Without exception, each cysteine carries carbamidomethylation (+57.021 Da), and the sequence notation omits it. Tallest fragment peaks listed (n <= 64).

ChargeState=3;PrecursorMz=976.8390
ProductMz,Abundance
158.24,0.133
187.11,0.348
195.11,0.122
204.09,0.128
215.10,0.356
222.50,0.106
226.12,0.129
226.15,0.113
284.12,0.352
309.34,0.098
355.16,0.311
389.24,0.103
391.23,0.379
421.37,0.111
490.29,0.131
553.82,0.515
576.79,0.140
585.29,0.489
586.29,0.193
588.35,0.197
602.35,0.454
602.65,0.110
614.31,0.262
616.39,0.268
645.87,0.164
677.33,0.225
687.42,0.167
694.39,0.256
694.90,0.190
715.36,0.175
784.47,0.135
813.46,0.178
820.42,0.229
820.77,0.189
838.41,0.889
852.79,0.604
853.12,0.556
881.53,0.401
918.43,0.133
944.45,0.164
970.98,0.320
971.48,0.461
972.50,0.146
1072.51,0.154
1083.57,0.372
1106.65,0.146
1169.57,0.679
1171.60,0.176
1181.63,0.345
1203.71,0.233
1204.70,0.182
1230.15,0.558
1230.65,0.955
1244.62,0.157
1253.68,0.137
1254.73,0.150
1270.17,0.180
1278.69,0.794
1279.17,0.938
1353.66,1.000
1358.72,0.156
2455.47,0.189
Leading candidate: DVSAPPPVPKPPAPPQPSPQTQTPCPAR(me)
Certainty: very weak, 35%
Precursor neutral mass: 2927.495 Da
Fragment annotation: y5 = 614.31 | y6 = 715.36 | y8 = 944.45 | y9 = 1072.51 | y10 = 1169.57 | y10^2+ = 585.29 | y12 = 1353.66 | y12^2+ = 677.33 | y15^2+ = 838.41 | y18^2+ = 970.98 | y20^2+ = 1083.57 | y22^2+ = 1181.63 | y23^2+ = 1230.15 | y24^2+ = 1278.69 | b2 = 215.10 | b13 = 1253.68 | y10-NH3^2+ = 576.79 | y24-NH3^2+ = 1270.17 | b3-H2O = 284.12 | b4-H2O = 355.16 | a2 = 187.11 | int PP = 195.11 | int PQ = 226.12 | int PK = 226.15 | int PPPV = 391.23 | int PKPPAP = 588.35 | int PPPVPK = 616.39 | y18^2+ isotope = 971.48 | y23^2+ isotope = 1230.65

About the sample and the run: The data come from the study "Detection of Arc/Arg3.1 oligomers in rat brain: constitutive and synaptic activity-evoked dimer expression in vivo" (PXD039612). The sample was prepared from Rattus norvegicus. Proteins were subjected to digestion with trypsin. Mass spectrometer: Orbitrap Exploris 480. Fragmentation method: HCD.